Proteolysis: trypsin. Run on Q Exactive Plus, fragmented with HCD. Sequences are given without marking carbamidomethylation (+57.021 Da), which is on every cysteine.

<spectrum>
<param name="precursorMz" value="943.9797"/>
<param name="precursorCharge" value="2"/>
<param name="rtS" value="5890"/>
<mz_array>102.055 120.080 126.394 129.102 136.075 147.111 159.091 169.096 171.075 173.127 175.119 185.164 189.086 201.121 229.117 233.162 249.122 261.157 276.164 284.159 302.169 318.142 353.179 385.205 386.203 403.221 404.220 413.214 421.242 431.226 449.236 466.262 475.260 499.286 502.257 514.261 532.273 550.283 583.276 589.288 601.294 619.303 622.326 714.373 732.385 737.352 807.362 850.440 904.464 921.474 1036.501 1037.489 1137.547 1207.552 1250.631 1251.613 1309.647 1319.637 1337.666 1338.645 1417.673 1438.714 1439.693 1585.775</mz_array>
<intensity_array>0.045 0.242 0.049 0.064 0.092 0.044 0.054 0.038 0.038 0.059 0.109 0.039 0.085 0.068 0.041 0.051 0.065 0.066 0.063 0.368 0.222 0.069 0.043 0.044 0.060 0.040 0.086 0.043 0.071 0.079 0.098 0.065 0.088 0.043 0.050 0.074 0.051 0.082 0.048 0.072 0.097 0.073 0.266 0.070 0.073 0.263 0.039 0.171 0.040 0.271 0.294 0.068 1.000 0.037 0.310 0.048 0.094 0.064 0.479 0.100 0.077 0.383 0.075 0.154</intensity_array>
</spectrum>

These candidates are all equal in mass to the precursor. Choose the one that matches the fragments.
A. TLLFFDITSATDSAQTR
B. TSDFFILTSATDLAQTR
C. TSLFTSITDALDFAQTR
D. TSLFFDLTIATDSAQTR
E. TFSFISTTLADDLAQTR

Answer: C

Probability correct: 99%
Fragment matches:
  120.080 imm. F
  171.075 b2-H2O
  173.127 internal SL-CO
  175.119 y1
  189.086 b2
  201.121 internal SL
  229.117 internal LD
  233.162 internal LF-CO
  249.122 internal FT
  261.157 internal LF
  276.164 y2
  284.159 b3-H2O
  302.169 b3
  404.220 y3
  421.242 a4
  431.226 b4-H2O
  449.236 b4
  475.260 y4
  532.273 b5-H2O
  550.283 b5
  619.303 b6-H2O
  622.326 y5
  732.385 b7-H2O
  737.352 y6
  850.440 y7
  921.474 y8
  1036.501 y9
  1137.547 y10
  1250.631 y11
  1337.666 y12
  1438.714 y13
  1585.775 y14